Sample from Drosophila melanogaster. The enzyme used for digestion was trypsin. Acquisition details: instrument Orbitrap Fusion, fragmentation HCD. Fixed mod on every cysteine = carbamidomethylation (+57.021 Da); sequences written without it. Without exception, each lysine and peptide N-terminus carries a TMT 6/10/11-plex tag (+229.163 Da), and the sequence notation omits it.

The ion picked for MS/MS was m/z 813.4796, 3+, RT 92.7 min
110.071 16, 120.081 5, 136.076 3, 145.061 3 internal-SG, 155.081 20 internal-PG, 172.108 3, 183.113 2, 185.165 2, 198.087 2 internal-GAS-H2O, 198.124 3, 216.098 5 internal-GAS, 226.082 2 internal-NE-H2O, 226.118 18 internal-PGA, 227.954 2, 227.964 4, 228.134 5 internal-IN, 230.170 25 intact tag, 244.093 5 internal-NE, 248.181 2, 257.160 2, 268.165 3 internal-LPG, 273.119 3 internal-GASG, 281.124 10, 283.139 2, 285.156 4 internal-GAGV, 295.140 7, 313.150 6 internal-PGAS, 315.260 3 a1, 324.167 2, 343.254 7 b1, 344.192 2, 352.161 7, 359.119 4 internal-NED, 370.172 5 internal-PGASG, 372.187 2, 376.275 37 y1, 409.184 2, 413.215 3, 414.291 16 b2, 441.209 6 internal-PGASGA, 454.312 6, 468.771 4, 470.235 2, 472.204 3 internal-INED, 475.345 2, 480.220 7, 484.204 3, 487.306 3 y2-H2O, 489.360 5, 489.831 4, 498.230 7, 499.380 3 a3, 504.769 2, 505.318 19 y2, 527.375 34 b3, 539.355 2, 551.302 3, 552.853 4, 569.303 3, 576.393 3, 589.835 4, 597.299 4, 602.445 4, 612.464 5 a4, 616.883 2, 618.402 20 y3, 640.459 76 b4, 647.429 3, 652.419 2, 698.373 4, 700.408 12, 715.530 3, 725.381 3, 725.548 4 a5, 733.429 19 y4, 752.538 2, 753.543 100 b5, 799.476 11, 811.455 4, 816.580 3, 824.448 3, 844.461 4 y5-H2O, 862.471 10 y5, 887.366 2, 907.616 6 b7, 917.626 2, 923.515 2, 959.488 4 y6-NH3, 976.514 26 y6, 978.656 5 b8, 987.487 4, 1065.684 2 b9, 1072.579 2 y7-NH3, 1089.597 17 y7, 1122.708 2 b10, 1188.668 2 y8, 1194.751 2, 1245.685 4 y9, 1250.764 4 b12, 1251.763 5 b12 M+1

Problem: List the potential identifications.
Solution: LALLLPGASGAGVINEDLEK
ID confidence: 99%
Also possible: none